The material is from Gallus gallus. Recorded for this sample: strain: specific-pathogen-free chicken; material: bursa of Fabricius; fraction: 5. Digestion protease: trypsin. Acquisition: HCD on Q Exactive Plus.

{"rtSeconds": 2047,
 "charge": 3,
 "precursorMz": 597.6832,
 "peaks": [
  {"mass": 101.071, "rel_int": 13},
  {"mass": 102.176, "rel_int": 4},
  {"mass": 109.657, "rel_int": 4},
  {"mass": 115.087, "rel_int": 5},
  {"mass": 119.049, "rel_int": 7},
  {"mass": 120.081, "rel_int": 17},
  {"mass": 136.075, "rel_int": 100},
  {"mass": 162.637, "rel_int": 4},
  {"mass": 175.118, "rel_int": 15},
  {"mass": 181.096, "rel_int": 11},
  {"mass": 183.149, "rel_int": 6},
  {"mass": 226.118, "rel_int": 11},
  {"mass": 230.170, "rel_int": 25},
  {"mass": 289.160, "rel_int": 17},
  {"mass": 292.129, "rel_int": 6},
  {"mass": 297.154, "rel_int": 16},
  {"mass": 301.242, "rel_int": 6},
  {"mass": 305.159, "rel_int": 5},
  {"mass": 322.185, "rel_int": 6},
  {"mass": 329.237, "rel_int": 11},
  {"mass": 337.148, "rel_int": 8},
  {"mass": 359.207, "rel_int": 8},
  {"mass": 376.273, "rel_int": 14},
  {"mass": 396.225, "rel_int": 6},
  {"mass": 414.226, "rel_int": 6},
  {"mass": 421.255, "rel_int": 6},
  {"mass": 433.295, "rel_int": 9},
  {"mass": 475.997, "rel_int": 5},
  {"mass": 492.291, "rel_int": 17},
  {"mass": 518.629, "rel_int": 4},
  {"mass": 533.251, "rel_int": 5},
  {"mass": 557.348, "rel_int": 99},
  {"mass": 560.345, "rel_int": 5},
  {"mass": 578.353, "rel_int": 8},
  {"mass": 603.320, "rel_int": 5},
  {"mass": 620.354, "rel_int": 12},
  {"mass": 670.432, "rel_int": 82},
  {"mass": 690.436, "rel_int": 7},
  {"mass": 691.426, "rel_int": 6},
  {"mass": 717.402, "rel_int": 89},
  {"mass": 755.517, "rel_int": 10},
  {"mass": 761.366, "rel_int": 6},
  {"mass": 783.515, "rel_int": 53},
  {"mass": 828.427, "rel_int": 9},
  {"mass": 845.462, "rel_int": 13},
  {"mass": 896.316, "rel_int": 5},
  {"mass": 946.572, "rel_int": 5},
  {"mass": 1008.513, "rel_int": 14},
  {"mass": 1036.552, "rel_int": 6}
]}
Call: [TMT6plex]-VLDIIYQPQAVFR
Confidence in the match: firm, 99%
PTMs: a TMT 6/10/11-plex tag on the N-terminus | Mass error: -0.9 ppm | Bonds covered: 11 of 12 | From protein: Notchless protein homolog 1 (NLE1, A0A8V1AF68) | Neutral mass: 1790.028 Da
What each peak is:
101.071	Imm-Q
120.081	Imm-F
136.075	Imm-Y
175.118	y1
226.118	internal QP
230.170	whole tag
292.129	internal YQ
297.154	internal PQA
301.242	a1
305.159	y2-NH3
322.185	y2
329.237	b1
359.207	y6²⁺
396.225	internal PQAV
421.255	y3
492.291	y4
557.348	b3
603.320	y5-NH3
620.354	y5
670.432	b4
717.402	y6
755.517	a5
783.515	b5
828.427	y7-NH3
845.462	y7
946.572	b6
1008.513	y8